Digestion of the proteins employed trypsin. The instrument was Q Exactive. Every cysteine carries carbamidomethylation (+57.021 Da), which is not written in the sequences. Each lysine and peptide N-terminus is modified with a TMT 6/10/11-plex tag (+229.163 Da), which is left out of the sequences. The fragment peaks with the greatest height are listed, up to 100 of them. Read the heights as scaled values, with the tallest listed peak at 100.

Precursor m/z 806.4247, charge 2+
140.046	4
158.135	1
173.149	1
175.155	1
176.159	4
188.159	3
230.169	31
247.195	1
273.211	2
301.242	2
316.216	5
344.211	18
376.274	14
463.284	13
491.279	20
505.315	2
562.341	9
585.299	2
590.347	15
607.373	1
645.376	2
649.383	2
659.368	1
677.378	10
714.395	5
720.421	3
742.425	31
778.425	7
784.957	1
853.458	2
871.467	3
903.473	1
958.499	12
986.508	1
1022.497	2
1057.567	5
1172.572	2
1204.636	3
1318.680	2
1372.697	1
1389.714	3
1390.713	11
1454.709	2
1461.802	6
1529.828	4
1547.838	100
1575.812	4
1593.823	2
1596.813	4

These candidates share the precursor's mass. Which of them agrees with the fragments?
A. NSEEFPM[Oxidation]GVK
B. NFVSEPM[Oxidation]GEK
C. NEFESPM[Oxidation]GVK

Option B. In terms of matched b and y ions, the counts are 2 for A, 9 for B and 2 for C.

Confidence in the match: secure, 99%
Marked peaks: 376.274 -> y1 | 505.315 -> y2 | 562.341 -> y3 | 1022.497 -> y7 | 344.211 -> b1 | 491.279 -> b2 | 590.347 -> b3 | 677.378 -> b4 | 903.473 -> b6 | 645.376 -> y4-64 | 742.425 -> y5-64 | 871.467 -> y6-64 | 958.499 -> y7-64 | 1057.567 -> y8-64 | 1204.636 -> y9-64 | 659.368 -> b4-18 | 986.508 -> b7-64 | 1172.572 -> b9-64 | 316.216 -> a1 | 463.284 -> a2 | 649.383 -> a4 | 230.169 -> intact tag